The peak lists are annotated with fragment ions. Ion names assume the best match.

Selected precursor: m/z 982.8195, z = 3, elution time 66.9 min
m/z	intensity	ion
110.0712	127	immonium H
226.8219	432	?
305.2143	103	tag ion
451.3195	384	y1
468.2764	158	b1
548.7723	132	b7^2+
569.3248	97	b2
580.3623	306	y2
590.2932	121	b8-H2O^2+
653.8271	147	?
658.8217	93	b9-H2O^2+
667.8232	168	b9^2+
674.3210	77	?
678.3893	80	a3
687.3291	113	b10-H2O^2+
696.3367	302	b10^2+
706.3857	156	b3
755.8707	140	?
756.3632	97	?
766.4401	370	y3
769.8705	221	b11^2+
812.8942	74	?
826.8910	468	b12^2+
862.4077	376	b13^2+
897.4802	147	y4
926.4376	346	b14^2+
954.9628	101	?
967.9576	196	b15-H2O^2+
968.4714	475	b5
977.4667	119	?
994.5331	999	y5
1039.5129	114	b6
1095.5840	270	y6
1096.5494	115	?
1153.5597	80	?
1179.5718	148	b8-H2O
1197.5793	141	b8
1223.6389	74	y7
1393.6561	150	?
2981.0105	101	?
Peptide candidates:
  (tmtpro)-YTHFDAGTHGFNAQTPMWEK(tmtpro), very strong
PTMs: a TMTpro tag on the N-terminus and a TMTpro tag on K20 | Theoretical neutral mass: 2945.4416 Da | Error: -1.7 ppm | Explained intensity: 80% | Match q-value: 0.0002 | Neutral mass: 2945.437 Da | Residues the ladder does not order: F4-D5

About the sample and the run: Proteins were subjected to digestion with trypsin. The measurements were made on Orbitrap Fusion Lumos.